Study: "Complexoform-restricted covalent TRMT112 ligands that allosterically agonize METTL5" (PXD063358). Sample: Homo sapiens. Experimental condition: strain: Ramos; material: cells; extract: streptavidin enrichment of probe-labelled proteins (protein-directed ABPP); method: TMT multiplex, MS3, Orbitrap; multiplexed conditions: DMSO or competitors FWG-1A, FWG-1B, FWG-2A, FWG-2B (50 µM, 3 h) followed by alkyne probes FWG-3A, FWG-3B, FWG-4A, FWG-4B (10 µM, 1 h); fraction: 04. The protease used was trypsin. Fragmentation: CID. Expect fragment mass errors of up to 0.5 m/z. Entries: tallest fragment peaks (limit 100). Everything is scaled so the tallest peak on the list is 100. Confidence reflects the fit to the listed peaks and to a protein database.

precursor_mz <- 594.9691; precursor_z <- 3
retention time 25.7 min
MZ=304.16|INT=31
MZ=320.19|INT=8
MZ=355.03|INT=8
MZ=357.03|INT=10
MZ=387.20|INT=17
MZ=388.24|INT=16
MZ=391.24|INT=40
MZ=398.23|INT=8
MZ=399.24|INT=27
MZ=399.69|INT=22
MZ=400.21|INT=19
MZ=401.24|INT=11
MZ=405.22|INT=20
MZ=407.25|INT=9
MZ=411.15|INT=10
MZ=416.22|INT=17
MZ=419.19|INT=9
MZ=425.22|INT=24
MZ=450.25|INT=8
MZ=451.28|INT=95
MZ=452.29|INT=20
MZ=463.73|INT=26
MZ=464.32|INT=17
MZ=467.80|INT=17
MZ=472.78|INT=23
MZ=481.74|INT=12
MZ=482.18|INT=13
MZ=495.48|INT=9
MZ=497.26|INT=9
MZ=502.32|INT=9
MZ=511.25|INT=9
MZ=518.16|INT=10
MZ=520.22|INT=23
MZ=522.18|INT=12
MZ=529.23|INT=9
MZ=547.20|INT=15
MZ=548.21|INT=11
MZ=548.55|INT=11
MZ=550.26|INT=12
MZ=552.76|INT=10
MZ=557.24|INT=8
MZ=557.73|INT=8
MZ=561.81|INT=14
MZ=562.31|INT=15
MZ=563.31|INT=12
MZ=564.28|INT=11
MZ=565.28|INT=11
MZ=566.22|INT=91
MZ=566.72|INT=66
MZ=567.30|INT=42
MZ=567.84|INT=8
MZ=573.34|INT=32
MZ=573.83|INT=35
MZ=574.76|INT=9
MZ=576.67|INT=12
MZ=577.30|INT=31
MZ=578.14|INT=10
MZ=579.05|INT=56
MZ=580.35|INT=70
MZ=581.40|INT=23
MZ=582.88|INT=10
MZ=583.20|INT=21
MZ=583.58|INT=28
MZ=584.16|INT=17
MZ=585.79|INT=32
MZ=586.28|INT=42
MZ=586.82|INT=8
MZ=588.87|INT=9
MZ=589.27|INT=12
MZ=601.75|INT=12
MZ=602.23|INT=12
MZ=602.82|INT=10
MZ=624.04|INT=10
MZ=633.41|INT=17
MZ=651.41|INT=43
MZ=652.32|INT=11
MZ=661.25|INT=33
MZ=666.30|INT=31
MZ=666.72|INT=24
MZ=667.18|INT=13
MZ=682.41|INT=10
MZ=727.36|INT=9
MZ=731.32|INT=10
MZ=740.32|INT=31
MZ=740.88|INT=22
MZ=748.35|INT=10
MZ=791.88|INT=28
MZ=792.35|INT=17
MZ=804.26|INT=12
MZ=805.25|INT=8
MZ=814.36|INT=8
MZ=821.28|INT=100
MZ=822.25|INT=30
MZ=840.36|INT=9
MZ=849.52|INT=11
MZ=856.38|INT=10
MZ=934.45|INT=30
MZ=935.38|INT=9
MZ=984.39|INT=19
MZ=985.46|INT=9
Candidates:
  SIK[+304.2071]DTIC[+57.0215]NQDER - 99%
Chemical formula: C66[13C]7H124N20[15N]2O27S
Monoisotopic mass: 1781.8903 Da
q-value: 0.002
Protein: Coronin-1C (CORO1C, Q9ULV4)
Organism: Homo sapiens
Order taken from the database: E11-R12
Fragment annotation:
y2: 304.16
y3: 419.19
y4: 547.20
y5: 661.25
y6: 821.28
y6^2: 411.15
y7: 934.45
y7^2: 467.80
y10^2: 791.88
y11^3: 566.22
b3: 633.41
b4: 748.35
b5: 849.52
b6^2: 481.74
b7^2: 561.81
b10^2: 740.32
y6 iso1: 822.25
y7 iso1: 935.38